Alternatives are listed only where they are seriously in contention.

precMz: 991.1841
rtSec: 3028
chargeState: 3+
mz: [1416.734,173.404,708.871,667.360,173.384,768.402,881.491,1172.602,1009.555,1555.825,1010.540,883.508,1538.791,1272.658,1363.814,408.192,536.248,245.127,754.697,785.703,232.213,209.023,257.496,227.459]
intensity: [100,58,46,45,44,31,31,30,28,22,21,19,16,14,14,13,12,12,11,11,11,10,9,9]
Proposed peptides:
#1 GAPLFGLGAVQSSSPSVPFYQLTPTFFR, probability 90%
Elemental formula: C141H207N33O38
Calculated mass: 2970.5280 Da
Mass error: +0.8 ppm
Explained intensity: 68%
Cleavages seen: 8 of 27
From protein: IgGFc-binding protein N-terminal domain-containing protein (FEAC_00790, A0A0D8FYY6)
Position in protein: 319-346
Neutral mass: 2970.530 Da
Explained peaks:
y5: 667.360
y6: 768.402
y7: 881.491
y8: 1009.555
y9: 1172.602
y11: 1416.734
y11++: 708.871
b10: 883.508
b14: 1272.658
b17: 1555.825
b17-NH3: 1538.791
internal PF: 245.127
internal PFY: 408.192
internal PFYQ: 536.248

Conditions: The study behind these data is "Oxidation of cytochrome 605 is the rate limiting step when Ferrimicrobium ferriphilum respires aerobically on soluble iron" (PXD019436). Organism of origin: Ferrimicrobium acidiphilum DSM 19497. The study asks which respiratory proteins let the acidophilic actinobacterium Ferrimicrobium acidiphilum oxidise extracellular ferrous iron, combining in situ absorbance kinetics on intact cells with genomic and proteomic analysis. For the proteome, a single cell pellet was digested and fractionated offline into 12 fractions, each analysed by LC-MS/MS. Sample details: run type: fraction series; strain: DSM 19497; material: cells; fraction: basic reverse phase fraction 08. Digestion enzyme: trypsin. These are HCD spectra acquired on Orbitrap Fusion.